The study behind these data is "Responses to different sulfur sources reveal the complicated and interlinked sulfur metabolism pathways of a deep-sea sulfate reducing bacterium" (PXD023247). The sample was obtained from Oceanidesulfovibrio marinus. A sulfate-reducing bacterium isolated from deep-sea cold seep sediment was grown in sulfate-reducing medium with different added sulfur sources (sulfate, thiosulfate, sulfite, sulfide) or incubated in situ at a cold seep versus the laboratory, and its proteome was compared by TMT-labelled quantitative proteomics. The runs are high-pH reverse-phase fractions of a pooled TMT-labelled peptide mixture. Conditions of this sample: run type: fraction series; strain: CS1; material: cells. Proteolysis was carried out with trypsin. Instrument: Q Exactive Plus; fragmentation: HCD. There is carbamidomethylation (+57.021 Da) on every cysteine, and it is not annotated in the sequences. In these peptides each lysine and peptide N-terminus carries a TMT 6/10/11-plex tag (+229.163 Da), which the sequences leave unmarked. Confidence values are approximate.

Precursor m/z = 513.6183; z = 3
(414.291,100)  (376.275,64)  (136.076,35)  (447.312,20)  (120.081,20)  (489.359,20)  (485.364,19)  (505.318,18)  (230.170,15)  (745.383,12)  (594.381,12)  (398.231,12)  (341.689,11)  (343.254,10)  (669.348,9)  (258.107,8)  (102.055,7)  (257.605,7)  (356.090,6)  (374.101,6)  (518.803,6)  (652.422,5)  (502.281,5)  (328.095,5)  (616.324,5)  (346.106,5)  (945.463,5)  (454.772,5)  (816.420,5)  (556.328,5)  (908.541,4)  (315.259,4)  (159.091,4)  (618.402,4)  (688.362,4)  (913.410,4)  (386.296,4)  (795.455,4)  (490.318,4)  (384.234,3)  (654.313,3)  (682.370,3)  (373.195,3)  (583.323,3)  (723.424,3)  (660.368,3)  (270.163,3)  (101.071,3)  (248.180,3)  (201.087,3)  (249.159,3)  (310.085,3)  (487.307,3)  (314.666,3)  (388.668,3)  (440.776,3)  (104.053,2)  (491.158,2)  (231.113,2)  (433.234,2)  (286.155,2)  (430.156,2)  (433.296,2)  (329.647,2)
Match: GGTGWGAEFAK - confident
PTMs: only the fixed ones; Elemental formula: C65[13C]8H109N15[15N]2O19; Calculated mass: 1537.8295 Da; Precursor mass error: +2.3 ppm; Intensity explained: 33%; Protein: Uncharacterized protein (DQK91_10590, A0A6P1ZGX4); Protein positions: 111-121
Fragment ions:
102.055 E immonium
120.081 F immonium
159.091 W immonium
230.170 tag ion
258.107 int GAE
376.275 y1
447.312 y2
502.281 b4
594.381 y3
660.368 a5
688.362 b5
723.424 y4
745.383 b6
816.420 b7
945.463 b8
Probable co-eluting peptide: VTHDLIQEGDVIEK, 4+, precursor 514.29. Ions: y2 505.318, y3 618.402, b4 682.370, b5 795.455, b6 908.541